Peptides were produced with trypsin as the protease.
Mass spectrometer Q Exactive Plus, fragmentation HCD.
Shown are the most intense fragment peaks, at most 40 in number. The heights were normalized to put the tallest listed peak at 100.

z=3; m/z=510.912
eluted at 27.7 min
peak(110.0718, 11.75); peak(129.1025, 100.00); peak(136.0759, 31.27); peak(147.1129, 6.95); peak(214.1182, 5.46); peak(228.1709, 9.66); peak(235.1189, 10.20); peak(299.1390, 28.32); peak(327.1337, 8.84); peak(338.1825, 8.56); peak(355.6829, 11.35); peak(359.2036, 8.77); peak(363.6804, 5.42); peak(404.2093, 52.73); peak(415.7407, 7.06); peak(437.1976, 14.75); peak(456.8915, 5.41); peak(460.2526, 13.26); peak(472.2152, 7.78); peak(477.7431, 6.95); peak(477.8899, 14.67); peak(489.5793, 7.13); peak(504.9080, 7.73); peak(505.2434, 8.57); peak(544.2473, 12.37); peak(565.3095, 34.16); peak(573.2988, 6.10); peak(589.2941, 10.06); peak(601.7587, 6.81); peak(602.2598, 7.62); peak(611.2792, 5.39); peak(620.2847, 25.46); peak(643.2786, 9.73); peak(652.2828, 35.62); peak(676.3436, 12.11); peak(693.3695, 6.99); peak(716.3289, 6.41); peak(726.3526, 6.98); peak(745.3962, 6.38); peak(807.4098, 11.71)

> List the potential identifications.
VKTDVDM(ox)HETPSR
Reliability: 99%

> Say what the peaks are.
110.0718 immonium H, 228.1709 b2, 359.2036 y3, 363.6804 y6^2, 437.1976 y7^2, 460.2526 y4, 477.8899 y12^3, 489.5793 parent-64^3, 504.9080 parent-18^3, 505.2434 parent-18^3+i, 544.2473 y9^2, 589.2941 y5, 601.7587 y10^2, 602.2598 y10^2+i, 620.2847 y11-64^2, 643.2786 y11-18^2, 652.2828 y11^2, 716.3289 y12^2, 726.3526 y6